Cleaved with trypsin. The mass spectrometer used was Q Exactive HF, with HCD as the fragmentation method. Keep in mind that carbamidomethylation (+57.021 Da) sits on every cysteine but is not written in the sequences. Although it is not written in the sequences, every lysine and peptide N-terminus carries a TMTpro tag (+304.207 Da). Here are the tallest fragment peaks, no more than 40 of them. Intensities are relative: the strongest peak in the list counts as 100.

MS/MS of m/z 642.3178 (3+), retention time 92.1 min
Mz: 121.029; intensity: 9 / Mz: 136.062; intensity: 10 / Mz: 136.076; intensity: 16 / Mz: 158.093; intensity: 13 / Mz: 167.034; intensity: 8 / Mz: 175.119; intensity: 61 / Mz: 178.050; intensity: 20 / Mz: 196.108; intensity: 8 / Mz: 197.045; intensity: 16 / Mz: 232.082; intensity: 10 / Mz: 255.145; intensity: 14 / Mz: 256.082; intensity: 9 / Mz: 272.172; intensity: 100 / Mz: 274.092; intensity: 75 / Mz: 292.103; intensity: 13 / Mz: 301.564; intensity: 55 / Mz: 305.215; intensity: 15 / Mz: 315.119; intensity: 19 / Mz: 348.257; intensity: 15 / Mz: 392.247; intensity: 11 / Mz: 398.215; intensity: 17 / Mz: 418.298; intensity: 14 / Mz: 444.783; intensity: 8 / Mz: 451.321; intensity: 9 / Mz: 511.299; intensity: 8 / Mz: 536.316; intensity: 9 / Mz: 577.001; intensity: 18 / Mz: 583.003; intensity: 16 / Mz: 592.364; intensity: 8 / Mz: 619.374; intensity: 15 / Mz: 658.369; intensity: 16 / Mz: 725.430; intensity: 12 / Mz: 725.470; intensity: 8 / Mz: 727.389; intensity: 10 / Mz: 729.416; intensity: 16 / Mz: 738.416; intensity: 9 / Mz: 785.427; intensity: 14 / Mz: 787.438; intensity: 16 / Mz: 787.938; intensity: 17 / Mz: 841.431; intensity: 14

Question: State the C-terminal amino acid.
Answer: It is arginine (R).

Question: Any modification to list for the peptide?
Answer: Yes: phosphorylation on S7 and phosphorylation on S11.

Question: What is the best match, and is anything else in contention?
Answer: LNSIRNS[Phospho]FLGS[Phospho]PR
Reliability: 98%

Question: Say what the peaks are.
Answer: [(272.172, "y2"), (175.119, "y1"), (398.215, "y4-H3PO4"), (658.369, "y6-H3PO4"), (619.374, "b3"), (305.215, "tag ion"), (255.145, "y2-NH3"), (418.298, "b1"), (158.093, "y1-NH3"), (536.316, "b7-H3PO4++"), (444.783, "b5++"), (511.299, "y5-H3PO4")]

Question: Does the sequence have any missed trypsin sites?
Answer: 1, located after R5.